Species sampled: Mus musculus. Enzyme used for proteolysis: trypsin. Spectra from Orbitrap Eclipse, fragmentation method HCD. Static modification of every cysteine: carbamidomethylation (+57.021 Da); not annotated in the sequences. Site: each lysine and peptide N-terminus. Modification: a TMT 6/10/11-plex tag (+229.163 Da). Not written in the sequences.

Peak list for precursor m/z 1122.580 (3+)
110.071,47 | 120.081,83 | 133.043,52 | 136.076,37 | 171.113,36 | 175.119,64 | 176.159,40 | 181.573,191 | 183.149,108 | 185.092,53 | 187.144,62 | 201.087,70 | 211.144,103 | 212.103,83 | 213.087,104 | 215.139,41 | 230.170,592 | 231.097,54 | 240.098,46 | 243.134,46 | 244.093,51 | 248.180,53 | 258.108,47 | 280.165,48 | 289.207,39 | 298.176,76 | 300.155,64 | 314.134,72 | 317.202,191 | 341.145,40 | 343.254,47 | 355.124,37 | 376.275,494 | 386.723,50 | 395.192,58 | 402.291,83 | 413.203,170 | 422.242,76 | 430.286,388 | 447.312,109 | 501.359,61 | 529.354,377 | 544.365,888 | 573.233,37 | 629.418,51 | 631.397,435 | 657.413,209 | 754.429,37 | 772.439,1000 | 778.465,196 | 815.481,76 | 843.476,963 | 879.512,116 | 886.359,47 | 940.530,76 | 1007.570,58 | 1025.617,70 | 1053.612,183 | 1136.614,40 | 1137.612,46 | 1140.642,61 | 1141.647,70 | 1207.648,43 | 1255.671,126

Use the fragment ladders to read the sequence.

Precursor (3+) at m/z 1122.580: neutral mass 3364.718 Da.

The y series is read from the C-terminus and starts from water plus a proton (19.018):
y1 376.275: +357.257 = K(+229.16)
y2 447.312: +71.037 = A
y3 544.365: +97.053 = P
y4 631.397: +87.032 = S
y5 778.465: +147.068 = F
y6 879.512: +101.047 = T
y7 1007.570: +128.058 = Q
y8 1136.614: +129.044 = E
y9 1207.648: +71.034 = A
Spacing between the final y ion and MH+: 2158.08 = an open gap

Series: b; read from: N-terminus; start: a proton (1.007):
b1 317.202: +316.195 = S with the terminal +229.16
b2 430.286: +113.084 = L/I
b3 529.354: +99.068 = V
b4 657.413: +128.059 = Q
b5 772.439: +115.026 = D
b6 843.476: +71.037 = A
b7 940.530: +97.054 = P
b8 1053.612: +113.082 = L/I
b9 1140.642: +87.030 = S
b10 1255.671: +115.029 = D

Between the cleavages of b 1255.671 and y 1207.648, by the precursor mass: 903.41 = an open gap

The steps fix SLVQDAPLSD{903.41}AEQTFSPAK, where a mass stands for residues that they leave open. Mass does not tell L from I, so L stands for either.

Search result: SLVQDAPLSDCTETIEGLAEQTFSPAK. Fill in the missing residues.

903.41 Da is C[Carbamidomethyl]TETIEGL, whose residues add up to 903.401.
The whole peptide comes to 3364.711 Da, against 3364.718 measured.

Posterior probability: 99%
Peak annotations: y1 +K = 376.275 | y2 +A = 447.312 | y3 +P = 544.365 | y4 +S = 631.397 | y5 +F = 778.465 | y6 +T = 879.512 | y7 +Q = 1007.570 | y8 +E = 1136.614 | y9 +A = 1207.648 | b1 +S = 317.202 | b2 +L = 430.286 | b3 +V = 529.354 | b4 +Q = 657.413 | b5 +D = 772.439 | b6 +A = 843.476 | b7 +P = 940.530 | b8 +L = 1053.612 | b9 +S = 1140.642 | b10 +D = 1255.671 | b5-H2O = 754.429 | a1 = 289.207 | a2 = 402.291 | a3 = 501.359 | a4 = 629.418 | a6 = 815.481 | a8 = 1025.617 | internal GL = 171.113 | internal PL-CO = 183.149 | internal SP = 185.092 | internal TI-CO = 187.144 | internal AE = 201.087 | internal PL = 211.144 | internal TE-H2O = 213.087 | internal TI = 215.139 | internal TE = 231.097 | internal EQ-H2O = 240.098 | internal IE = 243.134 | internal QD = 244.093 | internal EQ = 258.108 | internal PLS-H2O = 280.165 | internal PLS = 298.176 | internal IEG = 300.155 | internal PLSD = 413.203 | internal PLSDC = 573.233 | imm. F = 120.081 | imm. C(cam) = 133.043 | whole tag = 230.170 | y8 iso1 = 1137.612 | b9 iso1 = 1141.647